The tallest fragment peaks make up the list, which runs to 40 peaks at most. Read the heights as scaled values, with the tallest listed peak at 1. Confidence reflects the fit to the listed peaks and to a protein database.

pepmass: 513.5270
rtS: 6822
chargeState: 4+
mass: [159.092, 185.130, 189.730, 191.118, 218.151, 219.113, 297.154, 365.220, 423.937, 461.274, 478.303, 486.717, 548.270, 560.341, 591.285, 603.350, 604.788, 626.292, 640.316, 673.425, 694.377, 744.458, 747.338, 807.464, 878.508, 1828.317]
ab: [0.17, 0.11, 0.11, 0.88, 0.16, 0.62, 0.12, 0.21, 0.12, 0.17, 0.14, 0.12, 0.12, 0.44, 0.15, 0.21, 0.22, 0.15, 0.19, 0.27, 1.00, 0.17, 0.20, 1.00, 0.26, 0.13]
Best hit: KEMSGDVKDAFVAIVQSVK (confidence 0.90)
Modifications: none | Elemental formula: C90H151N23O29S | Precursor mass error: +1.0 ppm | Share of listed intensity explained: 20% | Cleavages seen: 6 of 18 | Protein: Annexin A6 (Anxa6, P14824) | Protein's organism: Mus musculus | Order not shown by the fragments: K1-V7, K8-F11, Q16-K19
Peaks accounted for: 461.274 y4 | 560.341 y5 | 604.788 b11^2 | 673.425 y6 | 744.458 y7 | 747.338 b7

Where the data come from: The sample originates from Mus musculus. Proteins were cut into peptides with trypsin. For these measurements the instrument was Orbitrap Exploris 480 and fragmentation was done by HCD.